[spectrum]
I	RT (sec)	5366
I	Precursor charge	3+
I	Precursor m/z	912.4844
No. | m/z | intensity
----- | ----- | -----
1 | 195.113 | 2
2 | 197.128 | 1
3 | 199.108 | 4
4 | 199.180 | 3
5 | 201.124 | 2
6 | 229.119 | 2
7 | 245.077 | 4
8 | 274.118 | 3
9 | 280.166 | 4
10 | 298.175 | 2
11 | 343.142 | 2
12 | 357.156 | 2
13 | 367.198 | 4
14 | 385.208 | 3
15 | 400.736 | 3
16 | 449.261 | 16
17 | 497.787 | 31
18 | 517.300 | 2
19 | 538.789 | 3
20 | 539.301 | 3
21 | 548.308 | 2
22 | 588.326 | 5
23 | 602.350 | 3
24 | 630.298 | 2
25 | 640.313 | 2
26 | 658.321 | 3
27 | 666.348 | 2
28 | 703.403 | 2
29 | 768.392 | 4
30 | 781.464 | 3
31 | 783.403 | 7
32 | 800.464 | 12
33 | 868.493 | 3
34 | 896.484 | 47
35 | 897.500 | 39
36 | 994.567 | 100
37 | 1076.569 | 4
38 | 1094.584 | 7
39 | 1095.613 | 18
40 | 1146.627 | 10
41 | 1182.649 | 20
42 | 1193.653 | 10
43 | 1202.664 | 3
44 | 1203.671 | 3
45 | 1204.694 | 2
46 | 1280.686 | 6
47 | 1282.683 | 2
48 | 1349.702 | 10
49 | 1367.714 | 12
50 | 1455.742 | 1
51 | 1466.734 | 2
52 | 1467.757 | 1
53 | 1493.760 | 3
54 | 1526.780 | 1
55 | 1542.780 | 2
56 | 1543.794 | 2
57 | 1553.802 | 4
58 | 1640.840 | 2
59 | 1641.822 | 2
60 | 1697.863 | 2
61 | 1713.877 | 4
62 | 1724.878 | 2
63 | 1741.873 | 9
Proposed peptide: DSPVRDLLPTVSSWSTPPPSSLAGLR
How sure: highly likely, 90%
Runners-up: none in contention
Elemental formula: C121H195N33O39; Matched intensity: 79%; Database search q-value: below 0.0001; Observed mass: 2734.431 Da; Residues whose order the peaks leave open: D1-L7, P9-T10, S20-R26
Explained peaks:
| m/z | ion |
|---|---|
| 195.11 | int. PP |
| 197.13 | int. PV |
| 199.11 | int. PT |
| 201.12 | int. TV |
| 229.12 | int. DL |
| 274.12 | int. SW |
| 280.17 | int. PTV-H2O |
| 298.18 | int. PTV |
| 385.21 | int. PTVS |
| 400.74 | y8^2 |
| 449.26 | y9^2 |
| 497.79 | y10^2 |
| 538.79 | b10-H2O^2 |
| 539.30 | y11-H2O^2 |
| 548.31 | y11^2 |
| 588.33 | b11-H2O^2 |
| 658.32 | int. PTVSSW |
| 703.40 | y7 |
| 768.39 | b14-H2O^2 |
| 783.40 | b7 |
| 800.46 | y8 |
| 868.49 | a8 |
| 896.48 | b8 |
| 994.57 | y10 |
| 1076.57 | b10-H2O |
| 1094.58 | b10 |
| 1095.61 | y11 |
| 1182.65 | y12 |
| 1193.65 | b11 |
| 1280.69 | b12 |
| 1349.70 | b13-H2O |
| 1367.71 | b13 |
| 1455.74 | y14 |
| 1542.78 | y15 |
| 1543.79 | y15 13C |
| 1553.80 | b14 |
| 1640.84 | b15 |
| 1713.88 | a16 |
| 1741.87 | b16 |

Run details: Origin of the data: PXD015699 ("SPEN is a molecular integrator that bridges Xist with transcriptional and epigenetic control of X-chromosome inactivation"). The sample comes from Mus musculus. Proteins were proteolysed with trypsin. Acquisition: HCD on Q Exactive HF-X.